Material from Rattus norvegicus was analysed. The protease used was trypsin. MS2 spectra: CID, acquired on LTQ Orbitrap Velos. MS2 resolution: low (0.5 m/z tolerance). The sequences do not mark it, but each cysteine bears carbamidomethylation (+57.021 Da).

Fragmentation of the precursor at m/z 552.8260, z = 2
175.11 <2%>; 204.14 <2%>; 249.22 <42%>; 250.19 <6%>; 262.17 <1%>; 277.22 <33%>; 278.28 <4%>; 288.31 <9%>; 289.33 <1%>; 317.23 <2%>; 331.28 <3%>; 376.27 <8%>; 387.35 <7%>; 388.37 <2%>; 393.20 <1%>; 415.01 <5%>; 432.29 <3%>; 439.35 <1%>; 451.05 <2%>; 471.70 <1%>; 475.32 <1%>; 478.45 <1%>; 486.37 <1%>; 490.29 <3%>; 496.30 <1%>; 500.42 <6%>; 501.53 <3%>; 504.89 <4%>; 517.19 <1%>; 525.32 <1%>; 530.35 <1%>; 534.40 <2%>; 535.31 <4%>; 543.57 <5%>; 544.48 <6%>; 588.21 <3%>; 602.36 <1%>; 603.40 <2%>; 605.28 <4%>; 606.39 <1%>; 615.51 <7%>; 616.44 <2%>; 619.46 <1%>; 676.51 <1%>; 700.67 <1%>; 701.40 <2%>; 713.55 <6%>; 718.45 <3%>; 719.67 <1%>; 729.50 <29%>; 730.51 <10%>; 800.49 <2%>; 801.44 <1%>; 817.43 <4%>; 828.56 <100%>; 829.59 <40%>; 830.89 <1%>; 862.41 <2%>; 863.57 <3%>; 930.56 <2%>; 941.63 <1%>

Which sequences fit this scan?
{"YIVNDLVLR": "99%"}

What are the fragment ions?
- 828.56: y7
- 249.22: a2
- 829.59: y7 isotope
- 277.22: b2
- 729.50: y6
- 730.51: y6 isotope
- 288.31: y2
- 376.27: b3
- 387.35: y3
- 615.51: y5
- 500.42: y4
- 605.28: b5
- 817.43: b7
- 490.29: b4
- 718.45: b6
- 800.49: b7-NH3
- 701.40: b6-NH3
- 930.56: b8
- 616.44: y5 isotope
- 175.11: y1
- 388.37: y3 isotope
- 606.39: b5 isotope
- 801.44: b7-NH3 isotope

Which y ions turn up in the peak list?
y1, y2, y3, y4, y5, y6 and y7.